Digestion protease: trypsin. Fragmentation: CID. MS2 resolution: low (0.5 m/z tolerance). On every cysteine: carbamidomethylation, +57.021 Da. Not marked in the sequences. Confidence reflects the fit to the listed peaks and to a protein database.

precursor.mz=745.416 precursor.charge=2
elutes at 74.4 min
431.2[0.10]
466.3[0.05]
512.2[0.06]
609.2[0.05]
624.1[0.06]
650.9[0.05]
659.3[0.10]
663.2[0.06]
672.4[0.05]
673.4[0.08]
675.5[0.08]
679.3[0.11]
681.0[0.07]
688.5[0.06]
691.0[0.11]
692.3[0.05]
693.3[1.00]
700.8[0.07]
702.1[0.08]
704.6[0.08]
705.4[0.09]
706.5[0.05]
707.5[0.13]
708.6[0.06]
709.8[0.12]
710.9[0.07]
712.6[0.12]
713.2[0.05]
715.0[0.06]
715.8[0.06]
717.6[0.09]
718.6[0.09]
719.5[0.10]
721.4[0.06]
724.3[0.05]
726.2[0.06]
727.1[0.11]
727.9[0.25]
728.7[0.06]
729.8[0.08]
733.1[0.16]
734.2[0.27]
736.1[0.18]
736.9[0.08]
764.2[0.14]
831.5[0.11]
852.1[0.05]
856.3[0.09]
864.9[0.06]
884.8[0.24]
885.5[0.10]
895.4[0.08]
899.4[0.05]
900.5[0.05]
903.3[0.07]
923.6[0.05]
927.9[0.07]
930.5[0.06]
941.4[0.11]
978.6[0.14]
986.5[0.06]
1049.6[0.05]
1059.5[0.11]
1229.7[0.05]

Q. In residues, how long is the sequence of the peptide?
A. The peptide is 14 residues long.

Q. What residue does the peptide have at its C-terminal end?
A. Lysine (K).

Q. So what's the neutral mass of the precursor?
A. Take the m/z, subtract 1.00728, multiply what remains by 2, and you get 1488.817 Da.

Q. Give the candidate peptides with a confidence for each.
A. VLEVAFSALEGLNK
Conf.: confident, 99%

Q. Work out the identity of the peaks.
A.
- y9, 978.6
- y8, 831.5
- b10, 1059.5
- b6, 659.3
- y4, 431.2
- y6, 673.4
- b5, 512.2
- b9, 930.5
- b12, 1229.7
- y10, 1049.6

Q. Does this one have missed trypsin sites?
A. Missed cleavages: none.